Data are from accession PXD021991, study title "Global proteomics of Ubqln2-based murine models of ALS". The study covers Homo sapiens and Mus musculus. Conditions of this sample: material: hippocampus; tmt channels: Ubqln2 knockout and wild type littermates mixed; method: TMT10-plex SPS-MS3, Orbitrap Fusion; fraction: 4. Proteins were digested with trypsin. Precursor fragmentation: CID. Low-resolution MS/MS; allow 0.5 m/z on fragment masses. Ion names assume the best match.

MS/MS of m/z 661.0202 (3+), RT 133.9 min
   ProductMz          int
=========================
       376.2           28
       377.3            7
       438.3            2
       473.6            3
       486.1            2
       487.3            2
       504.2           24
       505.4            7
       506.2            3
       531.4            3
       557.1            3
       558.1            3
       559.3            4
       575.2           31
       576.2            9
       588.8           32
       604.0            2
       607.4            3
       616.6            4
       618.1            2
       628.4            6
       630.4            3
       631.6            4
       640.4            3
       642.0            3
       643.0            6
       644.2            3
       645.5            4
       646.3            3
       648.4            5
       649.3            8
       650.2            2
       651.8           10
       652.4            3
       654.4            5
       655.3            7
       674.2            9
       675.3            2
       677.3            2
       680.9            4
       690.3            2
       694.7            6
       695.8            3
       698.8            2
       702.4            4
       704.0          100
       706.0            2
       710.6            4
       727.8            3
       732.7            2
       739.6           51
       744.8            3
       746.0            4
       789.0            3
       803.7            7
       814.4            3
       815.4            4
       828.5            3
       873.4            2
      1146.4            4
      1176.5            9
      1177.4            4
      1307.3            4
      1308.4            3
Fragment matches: 376.2 = y1 | 504.2 = y2 | 575.2 = y3 | 674.2 = y4 | 473.6 = b6^2 | 1176.5 = b8 | 588.8 = b8^2 | 704.0 = b10^2 | 739.6 = b11^2 | 377.3 = y1 isotope | 505.4 = y2 isotope | 576.2 = y3 isotope | 675.3 = y4 isotope | 1177.4 = b8 isotope
Rank 1: [TMT6plex]-QIFQEADDMVAQK[TMT6plex] (prob. 0.99)
PTMs: a TMT 6/10/11-plex tag on the N-terminus and a TMT 6/10/11-plex tag on K13
Molecular formula: C81[13C]8H143N19[15N]2O27S
Theoretical neutral mass: 1980.0392 Da
Precursor mass error: -0.2 ppm
Intensity explained: 63%
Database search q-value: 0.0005
From protein: Spectrin beta chain, erythrocytic (Sptb, P15508)
Position in protein: 687-699
Organism: Mus musculus
Precursor neutral mass: 1980.039 Da